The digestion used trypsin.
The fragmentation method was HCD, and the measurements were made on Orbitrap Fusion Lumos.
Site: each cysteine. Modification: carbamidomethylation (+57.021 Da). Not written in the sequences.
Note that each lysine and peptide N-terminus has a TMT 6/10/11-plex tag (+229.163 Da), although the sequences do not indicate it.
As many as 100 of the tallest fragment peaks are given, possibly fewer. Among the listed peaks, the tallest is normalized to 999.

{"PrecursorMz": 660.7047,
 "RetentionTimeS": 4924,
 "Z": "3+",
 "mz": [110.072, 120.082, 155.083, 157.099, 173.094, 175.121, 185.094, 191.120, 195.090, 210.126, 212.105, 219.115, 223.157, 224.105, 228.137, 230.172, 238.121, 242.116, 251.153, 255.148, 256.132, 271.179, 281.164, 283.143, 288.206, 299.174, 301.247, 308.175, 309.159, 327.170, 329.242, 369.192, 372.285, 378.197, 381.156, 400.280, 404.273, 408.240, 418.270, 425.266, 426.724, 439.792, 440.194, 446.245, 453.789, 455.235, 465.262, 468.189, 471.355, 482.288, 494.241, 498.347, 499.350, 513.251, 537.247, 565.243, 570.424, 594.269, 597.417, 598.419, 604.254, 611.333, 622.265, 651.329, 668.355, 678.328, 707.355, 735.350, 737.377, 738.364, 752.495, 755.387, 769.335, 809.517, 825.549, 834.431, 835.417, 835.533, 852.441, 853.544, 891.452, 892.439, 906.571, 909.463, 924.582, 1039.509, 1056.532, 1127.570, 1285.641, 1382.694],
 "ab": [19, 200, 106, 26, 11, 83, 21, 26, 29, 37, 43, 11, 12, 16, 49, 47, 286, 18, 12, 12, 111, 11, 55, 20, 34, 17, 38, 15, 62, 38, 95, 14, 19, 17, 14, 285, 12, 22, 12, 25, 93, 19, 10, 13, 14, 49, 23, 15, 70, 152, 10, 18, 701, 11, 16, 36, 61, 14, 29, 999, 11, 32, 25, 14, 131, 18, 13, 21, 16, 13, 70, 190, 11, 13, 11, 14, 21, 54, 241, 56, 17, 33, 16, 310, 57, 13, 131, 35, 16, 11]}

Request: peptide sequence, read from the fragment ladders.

Precursor m/z 660.7047 at 3+ works out to 1979.092 Da neutral mass.

With water plus a proton (19.018) as the starting point, the y ladder from the C-terminus reads:
y1 175.121: +156.103 = R
y2 288.206: +113.085 = L/I
y3 425.266: +137.060 = H
y4 482.288: +57.022 = G
y5 611.333: +129.045 = E
y6 668.355: +57.022 = G
y7 755.387: +87.032 = S
y8 852.441: +97.054 = P
y9 909.463: +57.022 = G
y10 1056.532: +147.069 = F
y11 1127.570: +71.038 = A
y13 1285.641: +158.071 = a mass that would fit A + S, or G + T
y14 1382.694: +97.053 = P
Step from the last y ion to MH+: 597.41 = a gap that this step does not resolve

From a start of one proton (1.007), the b ions read from the N-terminal end:
b1 329.242: +328.235 = V with the terminal +229.16
b2 400.280: +71.038 = A
b3 499.350: +99.070 = V
b4 598.419: +99.069 = V
b6 752.495: +154.076 = a mass that would fit G + P
b7 853.544: +101.049 = T
b8 924.582: +71.038 = A

The complement of y 1285.641 lies 57.03 from b 752.495: G

Matched to VAVVPGTAFGPSGEGHIR, 1979.079 Da calc. The steps do not tell L from I, so the letters chosen there are not shown by the ladders.

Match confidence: secure
Fragment annotation:
imm(H) 110.072
imm(F) 120.082
internal PG 155.083
internal PS-CO 157.099
internal TA 173.094
y1 175.121
internal PS 185.094
internal AF-CO 191.120
internal GH 195.090
internal AF 219.115
internal HI-CO 223.157
internal GPS-H2O 224.105
whole tag 230.172
internal PGT-H2O 238.121
internal GPS 242.116
internal HI 251.153
internal PGT 256.132
y2-NH3 271.179
y2 288.206
a1 301.247
internal GHI 308.175
internal PGTA 327.170
b1 329.242
y7-H2O²⁺ 369.192
a2 372.285
y7²⁺ 378.197
internal GEGH 381.156
b2 400.280
y3-NH3 408.240
y3 425.266
y8²⁺ 426.724
y9²⁺ 455.235
y4-NH3 465.262
a3 471.355
y4 482.288
b3 499.350
internal PSGEGH 565.243
a4 570.424
b4 598.419
y5 611.333
y6-NH3 651.329
y6 668.355
y7-H2O 737.377
y7-NH3 738.364
b6 752.495
y7 755.387
a7 825.549
y8-H2O 834.431
y8-NH3 835.417
b7-H2O 835.533
y8 852.441
b7 853.544
y9-H2O 891.452
y9-NH3 892.439
b8-H2O 906.571
y9 909.463
b8 924.582
y10-NH3 1039.509
y10 1056.532
y11 1127.570
y13 1285.641
y14 1382.694